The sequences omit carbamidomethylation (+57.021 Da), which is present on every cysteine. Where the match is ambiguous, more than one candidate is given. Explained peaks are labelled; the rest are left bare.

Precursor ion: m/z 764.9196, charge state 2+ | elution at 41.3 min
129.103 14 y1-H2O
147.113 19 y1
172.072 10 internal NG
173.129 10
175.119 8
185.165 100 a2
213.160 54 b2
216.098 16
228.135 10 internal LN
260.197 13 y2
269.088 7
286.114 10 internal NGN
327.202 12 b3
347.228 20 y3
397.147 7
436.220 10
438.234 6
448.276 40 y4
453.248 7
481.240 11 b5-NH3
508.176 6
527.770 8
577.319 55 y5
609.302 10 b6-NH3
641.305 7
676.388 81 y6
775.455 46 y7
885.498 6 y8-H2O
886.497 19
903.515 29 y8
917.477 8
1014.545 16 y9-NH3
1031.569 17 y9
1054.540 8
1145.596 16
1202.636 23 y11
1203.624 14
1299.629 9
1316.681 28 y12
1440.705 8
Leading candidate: VLNGNQQVVETSLK (almost certain, 99%)
Modified residues: none
Theoretical neutral mass: 1527.8257 Da
Intensity explained: 78%
Backbone bonds with an ion: 11 of 13
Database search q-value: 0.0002
From protein: FMR1-interacting protein NUFIP2 (Nufip2, Q5F2E7)
Protein positions: 124-137
Protein's organism: Mus musculus
Neutral mass: 1527.825 Da

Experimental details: Organism: Mus musculus. Conditions of this sample: strain: E14 mouse embryonic stem cells; material: cell lysate; genotype: stable expression of human PADI4; extract: cyclic peptide pull-down. Digest: trypsin. The spectra come from Q Exactive, and fragmentation was by HCD.